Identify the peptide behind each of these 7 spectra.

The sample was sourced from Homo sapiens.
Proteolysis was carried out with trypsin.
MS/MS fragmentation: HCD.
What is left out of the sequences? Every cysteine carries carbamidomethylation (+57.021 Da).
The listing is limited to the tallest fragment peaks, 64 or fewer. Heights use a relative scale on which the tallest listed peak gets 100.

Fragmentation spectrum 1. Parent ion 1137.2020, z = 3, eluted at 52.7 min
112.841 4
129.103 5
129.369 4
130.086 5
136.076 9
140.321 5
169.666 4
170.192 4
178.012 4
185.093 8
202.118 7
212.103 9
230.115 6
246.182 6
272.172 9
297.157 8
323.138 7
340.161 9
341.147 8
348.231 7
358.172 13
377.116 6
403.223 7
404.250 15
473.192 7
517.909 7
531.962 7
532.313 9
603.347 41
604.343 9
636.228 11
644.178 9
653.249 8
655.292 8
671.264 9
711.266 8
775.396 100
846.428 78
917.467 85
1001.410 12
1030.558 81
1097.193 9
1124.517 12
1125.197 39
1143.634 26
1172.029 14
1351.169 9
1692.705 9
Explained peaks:
y2 +VK 246.182
y4 +GT 404.250
y5 +Q 532.313
y6 +A 603.347
y8 +GD 775.396
y9 +A 846.428
y10 +A 917.467
y11 +L 1030.558
y12 +L 1143.634
b3 +[Gln->pyro-Glu]-QTQ 341.147
y1-H2O 129.103
y1-NH3 130.086
b3-H2O 323.138
a2 185.093
int(TQ-CO) 202.118
int(TQ-H2O) 212.103
int(TQ) 230.115
int(QQT-H2O) 340.161
int(QQT) 358.172
immonium Y 136.076
Best hit: [Gln->pyro-Glu]-QTQDESPVYCLEFNSQQTQLLAAGDAQGTVK
Probability: 0.90
Alternatives: none in contention
PTMs: cyclisation to pyroglutamate on the N-terminus
Residues the ladder does not order: Q1-Q3, D4-Q19, G24-D25, G28-T29, V30-K31

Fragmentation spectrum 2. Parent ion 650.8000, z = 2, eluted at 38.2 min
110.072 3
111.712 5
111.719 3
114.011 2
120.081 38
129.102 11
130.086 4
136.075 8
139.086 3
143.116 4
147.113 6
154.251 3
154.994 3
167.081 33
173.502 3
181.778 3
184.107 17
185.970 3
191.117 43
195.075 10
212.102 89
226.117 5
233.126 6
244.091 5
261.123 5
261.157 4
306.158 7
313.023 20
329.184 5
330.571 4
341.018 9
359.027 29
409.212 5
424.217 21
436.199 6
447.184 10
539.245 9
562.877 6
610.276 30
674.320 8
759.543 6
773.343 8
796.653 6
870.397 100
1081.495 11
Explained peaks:
y1 +K 147.113
y2 +N 261.157
y3 +Y 424.217
y4 +D 539.245
y5 +A 610.276
y6 +Y 773.343
y7 +P 870.397
y9 +PN 1081.495
y1-H2O 129.102
y1-NH3 130.086
a2 191.117
int(PN-CO) 184.107
int(PN) 212.102
int(PY-CO) 233.126
int(PY) 261.123
int(PYAD) 447.184
immonium F 120.081
immonium Y 136.075
Best hit: AFPNPYADYNK via the M+1 peak
Probability: 0.90
Alternatives: none in contention
PTMs: none
Residues the ladder does not order: A1-F2, P3-N4

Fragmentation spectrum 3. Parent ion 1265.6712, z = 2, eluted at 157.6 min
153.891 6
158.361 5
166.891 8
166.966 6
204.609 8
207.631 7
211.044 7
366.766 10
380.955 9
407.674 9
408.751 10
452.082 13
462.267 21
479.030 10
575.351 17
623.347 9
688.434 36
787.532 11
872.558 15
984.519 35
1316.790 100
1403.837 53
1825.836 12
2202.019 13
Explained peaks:
y4 462.267
y5 +L 575.351
y6 +L 688.434
y8 +AL 872.558
y12 1316.790
y13 +S 1403.837
Best hit: VGQQGDSNNNLSPFSIALLLSVTR
Probability: 0.90
Alternatives: none in contention
PTMs: none
Residues the ladder does not order: V1-L11, P13-I16, A17-L18, S21-R24

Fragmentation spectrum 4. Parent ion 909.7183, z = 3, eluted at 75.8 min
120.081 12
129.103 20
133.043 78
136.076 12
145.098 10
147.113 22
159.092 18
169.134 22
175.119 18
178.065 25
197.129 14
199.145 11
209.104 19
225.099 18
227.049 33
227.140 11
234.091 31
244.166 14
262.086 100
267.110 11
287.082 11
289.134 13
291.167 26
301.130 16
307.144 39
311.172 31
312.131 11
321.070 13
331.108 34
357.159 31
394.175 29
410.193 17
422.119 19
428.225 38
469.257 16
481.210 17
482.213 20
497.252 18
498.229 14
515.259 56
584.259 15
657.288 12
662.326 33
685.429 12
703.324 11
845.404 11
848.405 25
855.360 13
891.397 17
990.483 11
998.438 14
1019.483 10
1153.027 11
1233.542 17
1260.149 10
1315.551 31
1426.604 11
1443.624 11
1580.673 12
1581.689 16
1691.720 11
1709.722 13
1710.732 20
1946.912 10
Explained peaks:
y1 +K 147.113
y3 +SG 291.167
y4 +H 428.225
y5 +S 515.259
y6 +F 662.326
y7 +W 848.405
y11 1315.551
y12 +Q 1443.624
y13 +H 1580.673
y14 +E 1709.722
y14 2+ 855.360
y19 2+ 1153.027
b2 +TC 262.086
b3 +C 422.119
y1-H2O 129.103
y5-H2O 497.252
y5-NH3 498.229
y12-NH3 1426.604
y14-H2O 1691.720
a2 234.091
int(PV-CO) 169.134
int(PV) 197.129
int(SH) 225.099
int(EH) 267.110
int(NW) 301.130
int(PVN) 311.172
int(SHS) 312.131
int(CC) 321.070
int(CPV) 357.159
immonium F 120.081
immonium C(cam) 133.043
immonium Y 136.076
immonium W 159.092
y13 isotope 1581.689
y14 isotope 1710.732
Best hit: TCCPVNWVEHQGSCYWFSHSGK via the M+1 peak
Probability: 0.90
Alternatives: none in contention
PTMs: only the fixed ones
Residues the ladder does not order: T1-C2, P4-V8, G12-Y15, S20-G21

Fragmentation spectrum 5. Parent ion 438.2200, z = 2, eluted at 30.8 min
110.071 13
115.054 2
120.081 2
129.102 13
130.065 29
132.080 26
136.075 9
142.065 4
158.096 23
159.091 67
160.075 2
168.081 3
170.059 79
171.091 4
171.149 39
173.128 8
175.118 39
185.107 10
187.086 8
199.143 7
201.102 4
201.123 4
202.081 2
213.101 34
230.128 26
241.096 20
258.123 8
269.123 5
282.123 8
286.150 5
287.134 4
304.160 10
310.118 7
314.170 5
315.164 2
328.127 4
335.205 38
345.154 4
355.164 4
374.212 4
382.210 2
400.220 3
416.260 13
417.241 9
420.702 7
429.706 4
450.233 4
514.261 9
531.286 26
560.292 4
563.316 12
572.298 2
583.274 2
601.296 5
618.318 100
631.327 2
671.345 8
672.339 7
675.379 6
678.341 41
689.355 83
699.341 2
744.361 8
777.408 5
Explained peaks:
y1 +R 175.118
y2 +Q[Deamidated] 304.160
y3 +L 417.241
y4 +N 531.286
y5 +S 618.318
y6 +A 689.355
b2 +WA 258.123
b3 +S 345.154
y2-H2O 286.150
y2-NH3 287.134
y3-NH3 400.220
y4-NH3 514.261
y5-NH3 601.296
y6-H2O 671.345
a2 230.128
prec-NH3 2+ 429.706
int(SN) 202.081
int(SNL) 315.164
immonium W 159.091
Best hit: WASNLQ[Deamidated]R
Probability: 0.99
Alternatives: none in contention
PTMs: deamidation on Q6
Residues the ladder does not order: none

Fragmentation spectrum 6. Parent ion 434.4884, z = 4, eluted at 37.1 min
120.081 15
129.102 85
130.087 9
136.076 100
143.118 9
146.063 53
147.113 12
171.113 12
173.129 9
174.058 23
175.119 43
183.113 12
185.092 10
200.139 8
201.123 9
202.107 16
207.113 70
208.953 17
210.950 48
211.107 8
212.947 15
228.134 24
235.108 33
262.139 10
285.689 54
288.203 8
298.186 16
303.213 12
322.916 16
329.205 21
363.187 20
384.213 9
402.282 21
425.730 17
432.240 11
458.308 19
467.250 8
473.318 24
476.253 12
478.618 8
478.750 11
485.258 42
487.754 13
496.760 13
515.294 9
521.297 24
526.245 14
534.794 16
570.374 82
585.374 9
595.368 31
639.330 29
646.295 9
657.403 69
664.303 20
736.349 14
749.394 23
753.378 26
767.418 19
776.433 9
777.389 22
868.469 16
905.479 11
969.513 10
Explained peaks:
y1 +R 175.119
y2 +K 303.213
y3 +V 402.282
y4 +A 473.318
y5 +P 570.374
y5 2+ 285.689
y6 +S 657.403
y6 2+ 329.205
y13 3+ 521.297
b1 +[Acetyl]-M 174.058
a1 146.063
immonium Y 136.076
Best hit: [Acetyl]-METRYNLKSPAVKR
Probability: 0.99
Alternatives: none in contention
PTMs: acetylation on the N-terminus
Residues the ladder does not order: E2-K8

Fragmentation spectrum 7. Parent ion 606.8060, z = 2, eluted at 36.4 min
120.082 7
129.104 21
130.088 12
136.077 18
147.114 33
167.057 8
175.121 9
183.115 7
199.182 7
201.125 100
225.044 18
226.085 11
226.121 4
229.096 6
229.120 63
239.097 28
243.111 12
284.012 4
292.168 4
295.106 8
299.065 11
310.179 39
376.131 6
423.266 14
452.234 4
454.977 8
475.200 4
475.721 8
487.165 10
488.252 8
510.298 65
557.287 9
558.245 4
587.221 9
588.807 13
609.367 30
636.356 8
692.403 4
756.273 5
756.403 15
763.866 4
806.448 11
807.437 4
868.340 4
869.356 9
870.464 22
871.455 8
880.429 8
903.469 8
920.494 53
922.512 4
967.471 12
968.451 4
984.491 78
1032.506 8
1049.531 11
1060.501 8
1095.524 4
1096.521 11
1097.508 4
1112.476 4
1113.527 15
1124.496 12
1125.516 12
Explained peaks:
y1 +K 147.114
y2 +Y 310.179
y3 +L 423.266
y4 +S 510.298
y5 +V 609.367
y6 +M[Oxidation] 756.403
y8 +NN 984.491
y9 +E 1113.527
b2 +VE 229.120
y1-H2O 129.104
y1-NH3 130.088
y2-H2O 292.168
y6-CH4SO 692.403
y7-CH4SO 806.448
y8-CH4SO 920.494
y8-NH3 967.471
y9-CH4SO 1049.531
y9-H2O 1095.524
b5-NH3 587.221
a2 201.125
int(NN) 229.096
int(NNM[Oxidation]) 376.131
int(NNM[Oxidation]V) 475.200
immonium Y 136.077
Best hit: VENNM[Oxidation]VSLYK
Probability: 0.99
Alternatives: none in contention
PTMs: oxidation on M5
Residues the ladder does not order: none